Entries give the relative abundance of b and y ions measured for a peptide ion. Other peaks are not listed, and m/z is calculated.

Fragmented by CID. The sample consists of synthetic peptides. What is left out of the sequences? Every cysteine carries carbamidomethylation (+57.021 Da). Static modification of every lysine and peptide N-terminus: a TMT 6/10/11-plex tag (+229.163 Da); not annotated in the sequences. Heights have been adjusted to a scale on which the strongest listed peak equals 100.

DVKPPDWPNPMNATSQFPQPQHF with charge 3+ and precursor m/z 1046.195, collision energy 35
303.145 2 y2
345.197 4 b1
401.265 3 b3^2
444.266 2 b2
528.257 14 y4
555.832 62 b6^2
644.309 2 y11^2
648.871 14 b7^2
697.398 3 b8^2
753.368 19 y6
754.419 31 b9^2
766.851 2 y13^2
801.523 22 b3
802.945 9 b10^2
815.378 4 y14^2
868.466 8 b11^2
898.576 1 b4
900.436 10 y7
920.925 2 y16^2
925.487 7 b12^2
961.006 8 b13^2
995.629 100 b5
1011.530 9 b14^2
1013.965 4 y17^2
1055.046 2 b15^2
1110.656 39 b6
1115.527 7 y9
1119.075 20 b16^2
1120.005 4 y19^2
1168.531 9 y20^2
1192.609 39 b17^2
1216.575 8 y10
1241.135 1 b18^2
1287.612 6 y11
1296.735 16 b7
1305.165 26 b19^2
1347.160 2 y21^2
1396.694 3 y22^2
1401.655 6 y12
1417.720 8 b21^2
1507.831 8 b9
1532.695 1 y13
1629.748 8 y14
1743.791 2 y15
1840.844 4 y16

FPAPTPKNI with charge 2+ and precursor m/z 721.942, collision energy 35
350.731 6 y4^2
377.239 50 b1
449.782 9 y6^2
474.291 3 b2
485.300 3 y7^2
533.827 7 y8^2
545.328 16 b3
599.373 11 b7^2
603.403 2 y3
642.381 4 b4
656.395 24 b8^2
700.456 49 y4
743.429 7 b5
801.503 2 y5
898.556 35 y6
969.593 4 y7
1066.646 100 y8

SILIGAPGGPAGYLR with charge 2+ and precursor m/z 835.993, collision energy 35
317.202 17 b1
430.286 31 b2
444.240 1 y9^2
508.288 2 y4
543.370 63 b3
656.454 39 b4
676.378 3 y6
713.476 40 b5
733.399 4 y7
784.513 56 b6
790.421 5 y8
887.473 84 y9
938.587 3 b8
958.510 17 y10
995.609 6 b9
1015.532 100 y11
1128.616 43 y12
1163.699 2 b11
1220.720 2 b12
1241.700 30 y13
1354.784 9 y14
1383.783 2 b13
1496.867 4 b14

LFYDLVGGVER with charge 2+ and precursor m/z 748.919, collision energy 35
343.254 21 b1
460.251 3 y4
490.323 18 b2
517.273 11 y5
616.341 7 y6
653.386 9 b3
729.425 100 y7
768.413 94 b4
844.452 15 y8
881.497 25 b5
980.565 24 b6
1007.516 28 y9
1037.587 7 b7
1094.608 12 b8
1154.584 49 y10
1193.677 9 b9
1322.719 15 b10

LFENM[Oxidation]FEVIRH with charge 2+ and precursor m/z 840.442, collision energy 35
312.178 3 y2
343.254 14 b1
425.262 6 y3
490.323 8 b2
524.330 17 y4
619.365 25 b3
653.373 3 y5
733.408 8 b4
762.908 100 b10^2
800.441 39 y6
880.444 6 b5
1027.512 3 b6
1061.520 11 y8
1156.555 11 b7
1190.562 6 y9
1255.623 6 b8
1337.631 11 y10
1368.707 6 b9
1524.808 6 b10

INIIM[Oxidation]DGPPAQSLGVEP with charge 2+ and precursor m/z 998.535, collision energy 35
343.254 11 b1
401.203 8 y4
457.297 13 b2
514.287 8 y5
570.381 37 b3
601.319 13 y6
683.465 97 b4
729.378 11 y7
800.415 3 y8
830.501 61 b5
897.468 8 y9
945.528 66 b6
1002.549 66 b7
1051.542 32 y11
1099.602 16 b8
1166.569 11 y12
1196.655 3 b9
1267.692 82 b10
1313.604 16 y13
1395.750 100 b11
1426.688 5 y14
1482.782 21 b12
1539.772 5 y15
1595.866 34 b13
1652.888 5 b14
1653.815 8 y16
1751.956 50 b15

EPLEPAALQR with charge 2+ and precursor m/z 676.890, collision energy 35
359.213 46 b1
416.262 1 y3
456.266 3 b2
487.299 2 y4
497.788 1 y9^2
569.350 10 b3
655.389 56 y6
698.392 42 b4
784.431 5 y7
866.482 6 b6
897.515 3 y8
937.519 12 b7
994.568 100 y9
1050.603 7 b8
1178.662 6 b9

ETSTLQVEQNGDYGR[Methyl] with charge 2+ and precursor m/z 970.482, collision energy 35
359.213 16 b1
409.219 100 y3
460.260 16 b2
476.710 1 y8^2
524.246 3 y4
526.244 4 y9^2
547.292 13 b3
581.268 22 y5
590.273 2 y10^2
648.340 37 b4
695.311 9 y6
697.339 5 y12^2
740.855 3 y13^2
761.424 54 b5
791.379 2 y14^2
823.369 21 y7
889.483 87 b6
952.412 47 y8
988.551 42 b7
1051.480 21 y9
1117.594 35 b8
1179.539 20 y10
1245.652 16 b9
1292.623 9 y11
1359.695 6 b10
1393.671 5 y12
1416.717 2 b11
1480.703 7 y13
1531.744 31 b12
1581.750 4 y14
1694.807 4 b13
1751.828 3 b14

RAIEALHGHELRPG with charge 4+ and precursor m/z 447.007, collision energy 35
173.092 9 y2
193.639 3 b1^2
229.158 2 b2^2
285.700 2 b3^2
329.193 5 y3
339.186 3 y9^3
340.877 17 b7^3
350.221 11 b4^2
354.693 35 y6^2
359.884 11 b8^3
383.204 58 y7^2
385.740 23 b5^2
386.271 11 b1
405.570 35 b9^3
405.879 11 y11^3
442.277 20 y4
448.584 2 b10^3
451.733 3 y8^2
486.279 6 b11^3
508.275 11 y9^2
510.811 86 b7^2
538.313 22 b12^3
539.322 100 b8^2
543.794 18 y10^2
570.393 5 b3
571.320 85 y5
607.851 3 b9^2
608.315 8 y11^2
664.857 3 y12^2
672.373 3 b10^2
699.435 3 b4
700.376 2 y13^2
708.379 9 y6
728.915 3 b11^2
765.400 8 y7
770.472 9 b5
855.492 5 b13^2
883.556 20 b6

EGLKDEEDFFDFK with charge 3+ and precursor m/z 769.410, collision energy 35
359.213 6 b1
376.276 26 y1
416.234 3 b2
443.792 8 b4^2
501.305 61 b5^2
523.344 65 y2
524.271 13 y6^2
529.318 2 b3
565.827 17 b6^2
588.792 4 y7^2
630.348 19 b7^2
638.371 21 y3
653.314 5 y8^2
687.861 100 b8^2
710.827 2 y9^2
761.396 30 b9^2
785.440 12 y4
834.930 9 b10^2
886.576 2 b4
889.456 5 y10^2
892.443 69 b11^2
932.508 50 y5
945.998 1 y11^2
965.977 7 b12^2
974.509 23 y12^2
1001.603 5 b5
1047.535 10 y6
1130.646 1 b6
1176.578 6 y7
1305.620 18 y8
1374.715 2 b8
1420.647 1 y9
1783.879 1 b11

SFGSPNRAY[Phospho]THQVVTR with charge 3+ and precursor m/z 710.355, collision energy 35
276.167 24 y2
301.685 2 y5^2
317.202 20 b1
370.214 5 y6^2
375.235 40 y3
420.738 3 y7^2
464.271 20 b2
474.303 73 y4
488.264 41 b7^2
521.292 24 b3
523.783 18 b8^2
542.253 8 y8^2
577.771 15 y9^2
602.362 42 y5
608.324 65 b4
645.297 32 b9^2
655.822 30 y10^2
695.821 100 b10^2
705.377 12 b5
712.843 6 y11^2
739.421 40 y6
761.370 62 y12^2
764.351 60 b11^2
804.886 14 y13^2
819.420 60 b6
828.380 96 b12^2
833.396 22 y14^2
840.469 22 y7
877.914 31 b13^2
906.931 42 y15^2
927.448 52 b14^2
975.521 4 b7
977.972 33 b15^2
1046.558 5 b8
1083.498 15 y8
1154.535 31 y9
1289.588 2 b9
1310.636 2 y10
1390.635 2 b10
1527.694 1 b11

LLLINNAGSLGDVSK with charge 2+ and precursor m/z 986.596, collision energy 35
343.254 29 b1
376.276 19 y1
456.338 62 b2
463.308 25 y2
562.376 100 y3
569.422 85 b3
588.825 1 y10^2
677.403 14 y4
682.506 58 b4
734.425 42 y5
758.930 1 y13^2
796.549 37 b5
815.472 2 y14^2
847.509 22 y6
910.592 46 b6
934.541 17 y7
991.562 14 y8
1038.651 18 b8
1062.599 31 y9
1125.683 18 b9
1176.642 29 y10
1238.767 17 b10
1290.685 71 y11
1295.788 5 b11
1403.769 42 y12
1410.815 56 b12
1509.884 8 b13
1516.853 22 y13
1596.916 8 b14
1629.937 15 y14

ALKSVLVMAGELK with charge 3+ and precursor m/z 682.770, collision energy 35
301.207 2 b1
376.276 20 y1
386.278 4 b3^2
414.291 2 b2
429.794 10 b4^2
479.328 43 b5^2
488.789 2 y7^2
489.360 22 y2
535.871 61 b6^2
545.331 1 y8^2
585.405 87 b7^2
618.402 13 y3
650.925 100 b8^2
675.424 36 y4
686.444 5 b9^2
714.954 20 b10^2
746.461 29 y5
779.476 27 b11^2
817.010 2 y11^2
836.018 22 b12^2
873.552 2 y12^2
877.501 28 y6
957.650 2 b5
976.570 12 y7
1070.734 3 b6
1089.654 9 y8
1169.802 3 b7
1275.754 1 y10